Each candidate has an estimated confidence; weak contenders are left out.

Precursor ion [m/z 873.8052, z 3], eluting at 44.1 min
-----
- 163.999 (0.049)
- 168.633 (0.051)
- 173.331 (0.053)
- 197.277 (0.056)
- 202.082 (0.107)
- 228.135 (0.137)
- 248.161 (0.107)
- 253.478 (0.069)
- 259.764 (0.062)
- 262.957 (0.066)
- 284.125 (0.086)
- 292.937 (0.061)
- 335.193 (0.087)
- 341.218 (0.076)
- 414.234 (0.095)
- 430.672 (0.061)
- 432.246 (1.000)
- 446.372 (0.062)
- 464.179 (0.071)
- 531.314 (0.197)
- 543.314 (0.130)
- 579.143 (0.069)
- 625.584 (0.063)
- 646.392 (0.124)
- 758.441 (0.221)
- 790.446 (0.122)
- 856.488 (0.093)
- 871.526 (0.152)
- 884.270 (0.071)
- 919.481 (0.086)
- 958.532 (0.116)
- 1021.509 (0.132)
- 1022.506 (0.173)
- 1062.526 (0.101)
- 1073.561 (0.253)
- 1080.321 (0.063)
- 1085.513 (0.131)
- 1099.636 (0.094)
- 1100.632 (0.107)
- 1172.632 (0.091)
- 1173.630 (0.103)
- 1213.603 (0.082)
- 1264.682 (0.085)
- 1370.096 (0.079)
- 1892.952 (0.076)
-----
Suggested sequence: KVISAFSGPADVNSFDLINIVPSTK
Chance of being right: 99%
Elemental formula: C119H191N29O37
Mass error: -0.7 ppm
Matched intensity: 62%
Bond coverage: 12 of 24
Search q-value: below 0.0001
Protein match: Aromatic amino acid hydroxylase (Fjoh_1902, A5FIM7)
Species: Flavobacterium johnsoniae
Observed mass: 2618.394 Da
Stretches of unproven order: K1-F6, S7-G8, P9-A10, N13-F15, D16-L17, N19-I20, T24-K25
Peak labels: 202.082 is internal NS | 228.135 is internal IN | 248.161 is y2 | 284.125 is internal PAD | 335.193 is y3 | 341.218 is internal LIN | 414.234 is y4-H2O | 432.246 is y4 | 464.179 is internal NSFD | 531.314 is y5 | 646.392 is b6 | 758.441 is y7 | 790.446 is b8 | 871.526 is y8 | 958.532 is b10 | 1073.561 is b11 | 1099.636 is y10 | 1100.632 is y10 13C | 1172.632 is b12 | 1173.630 is b12 13C

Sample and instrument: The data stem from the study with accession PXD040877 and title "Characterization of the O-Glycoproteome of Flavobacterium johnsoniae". Source species: Flavobacterium johnsoniae UW101. Recorded for this sample: strain: UW101; extract: SDS-PAGE gel bands, trypsin digest. Digestion: trypsin. Instrument: Orbitrap Fusion Lumos.